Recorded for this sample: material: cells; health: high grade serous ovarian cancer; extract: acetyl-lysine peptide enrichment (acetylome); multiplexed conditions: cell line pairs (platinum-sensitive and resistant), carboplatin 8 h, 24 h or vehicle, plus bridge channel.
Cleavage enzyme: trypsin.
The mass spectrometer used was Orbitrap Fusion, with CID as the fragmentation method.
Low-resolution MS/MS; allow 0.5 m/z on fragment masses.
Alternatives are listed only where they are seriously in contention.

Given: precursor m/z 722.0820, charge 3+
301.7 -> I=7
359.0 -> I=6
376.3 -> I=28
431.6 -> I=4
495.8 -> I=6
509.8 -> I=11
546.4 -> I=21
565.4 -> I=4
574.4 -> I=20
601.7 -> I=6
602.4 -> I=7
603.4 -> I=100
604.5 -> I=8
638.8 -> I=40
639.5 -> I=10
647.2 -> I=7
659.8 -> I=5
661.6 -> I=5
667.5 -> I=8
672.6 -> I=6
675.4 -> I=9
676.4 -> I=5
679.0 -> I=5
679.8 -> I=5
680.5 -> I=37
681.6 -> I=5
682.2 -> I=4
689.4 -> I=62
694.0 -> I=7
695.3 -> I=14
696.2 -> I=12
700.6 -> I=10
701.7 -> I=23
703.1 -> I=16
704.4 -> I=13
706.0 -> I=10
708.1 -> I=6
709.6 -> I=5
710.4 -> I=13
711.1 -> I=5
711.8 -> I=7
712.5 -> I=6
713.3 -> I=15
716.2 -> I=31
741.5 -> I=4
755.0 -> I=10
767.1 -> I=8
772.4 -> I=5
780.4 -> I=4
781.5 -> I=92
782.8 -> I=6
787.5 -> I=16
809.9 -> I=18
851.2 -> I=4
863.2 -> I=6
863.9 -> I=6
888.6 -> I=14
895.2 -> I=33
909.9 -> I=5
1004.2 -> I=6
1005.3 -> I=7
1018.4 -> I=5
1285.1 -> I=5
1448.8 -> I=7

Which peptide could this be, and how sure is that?
[TMT6plex]-RTDIFGVEETAIGK[Acetyl]K[TMT6plex]
Estimated probability: 99%
Alternatives: none

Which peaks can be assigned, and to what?
301.7 is b3(2+), 376.3 is y1, 509.8 is b7(2+) or y7(2+), 546.4 is y2, 602.4 is b3, 603.4 is y3, 604.5 is y3 13C, 638.8 is b9(2+), 680.5 is b10-H2O(2+), 689.4 is b10(2+), 716.2 is precursor-H2O(3+), 772.4 is b12-H2O(2+), 781.5 is b12(2+), 787.5 is y5, 809.9 is b13(2+), 888.6 is y6, 895.2 is b14(2+), 1448.8 is b11

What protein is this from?
Splicing factor 3A subunit 1 (SF3A1, Q15459), residues 473 to 487.